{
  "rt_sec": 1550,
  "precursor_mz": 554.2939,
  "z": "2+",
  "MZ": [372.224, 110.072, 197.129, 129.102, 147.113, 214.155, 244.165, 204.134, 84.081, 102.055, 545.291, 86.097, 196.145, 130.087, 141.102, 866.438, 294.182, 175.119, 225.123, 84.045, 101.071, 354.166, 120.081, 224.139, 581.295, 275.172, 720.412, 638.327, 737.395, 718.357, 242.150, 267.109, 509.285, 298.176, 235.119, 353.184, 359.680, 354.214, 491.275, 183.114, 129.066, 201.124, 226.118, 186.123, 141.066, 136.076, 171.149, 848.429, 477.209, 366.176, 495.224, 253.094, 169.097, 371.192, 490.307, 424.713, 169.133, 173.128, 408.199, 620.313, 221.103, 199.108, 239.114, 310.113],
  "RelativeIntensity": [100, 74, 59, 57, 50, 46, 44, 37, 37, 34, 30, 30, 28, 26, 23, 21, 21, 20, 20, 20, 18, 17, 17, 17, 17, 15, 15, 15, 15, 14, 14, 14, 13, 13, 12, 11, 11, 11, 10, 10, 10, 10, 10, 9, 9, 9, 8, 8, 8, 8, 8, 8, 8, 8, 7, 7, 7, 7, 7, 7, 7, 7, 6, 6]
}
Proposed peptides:
* QLEVEHPAGK [very high]
Modifications: none
Chemical formula: C48H78N14O16
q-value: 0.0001
From protein: T-complex protein 1 subunit alpha (cct-1, P41988)
Position in protein: 68-77
Order not shown by the fragments: Q1-L2
What each peak is: 147.113: y1, 204.134: y2, 275.172: y3, 372.224: y4, 509.285: y5, 638.327: y6, 737.395: y7, 866.438: y8, 242.150: b2, 371.192: b3, 129.102: y1-18, 130.087: y1-17, 186.123: y2-18, 354.214: y4-18, 620.313: y6-18, 848.429: y8-18, 424.713: y8-18^2, 224.139: b2-18, 225.123: b2-17, 353.184: b3-18, 354.166: b3-17, 581.295: b5-18, 718.357: b6-18, 359.680: b6-18^2, 101.071: a1, 214.155: a2, 545.291: precursor-18^2, 129.066: int. AG, 141.102: int. PA-28, 169.097: int. PA, 226.118: int. PAG, 235.119: int. HP, 239.114: int. EH-28, 267.109: int. EH, 366.176: int. VEH, 495.224: int. EVEH, 84.045: E-18 immonium, 84.081: K-17 immonium, 86.097: L/I immonium, 102.055: E immonium, 110.072: H immonium

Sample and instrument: Species in the dataset: Caenorhabditis elegans and Homo sapiens. Digest: trypsin. Fragmentation by HCD; spectra measured on Q Exactive HF.